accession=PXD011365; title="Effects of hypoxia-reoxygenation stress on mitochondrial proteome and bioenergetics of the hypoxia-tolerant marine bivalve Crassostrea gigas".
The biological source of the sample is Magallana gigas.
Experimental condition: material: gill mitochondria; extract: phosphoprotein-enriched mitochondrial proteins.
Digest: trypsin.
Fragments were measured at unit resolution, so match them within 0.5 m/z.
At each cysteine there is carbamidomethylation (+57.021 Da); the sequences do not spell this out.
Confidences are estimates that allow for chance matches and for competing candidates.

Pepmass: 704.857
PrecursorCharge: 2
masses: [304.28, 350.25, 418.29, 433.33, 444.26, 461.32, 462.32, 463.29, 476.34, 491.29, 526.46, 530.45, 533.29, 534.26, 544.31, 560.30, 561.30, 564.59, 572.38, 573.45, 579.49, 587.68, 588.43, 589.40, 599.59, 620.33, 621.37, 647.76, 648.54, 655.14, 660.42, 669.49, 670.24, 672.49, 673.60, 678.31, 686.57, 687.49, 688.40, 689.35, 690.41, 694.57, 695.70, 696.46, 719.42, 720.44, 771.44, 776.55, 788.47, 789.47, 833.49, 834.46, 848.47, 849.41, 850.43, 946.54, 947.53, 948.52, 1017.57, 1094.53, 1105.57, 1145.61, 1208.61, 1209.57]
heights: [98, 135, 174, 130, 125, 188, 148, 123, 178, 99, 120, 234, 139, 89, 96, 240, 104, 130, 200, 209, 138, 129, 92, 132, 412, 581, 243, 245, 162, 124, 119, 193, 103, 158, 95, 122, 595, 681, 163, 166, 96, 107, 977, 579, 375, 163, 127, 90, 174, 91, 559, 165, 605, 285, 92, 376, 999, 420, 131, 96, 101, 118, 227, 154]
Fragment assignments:
  304.28 y2
  350.25 b3
  433.33 y3
  530.45 y9^2
  669.49 y11^2
  695.70 parent-H2O^2
  776.55 y6
  833.49 y7
  834.46 y7 M+1
  848.47 b8
  849.41 b8 M+1
  946.54 y8
  1105.57 b10
Peptide: AYDILGNTKEER, probability 98%
Chemical formula: C60H97N17O22; Theoretical neutral mass: 1407.6994 Da; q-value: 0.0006; Neutral mass: 1407.699 Da; Residues whose order the peaks leave open: Y2-D3, N7-T8, E11-R12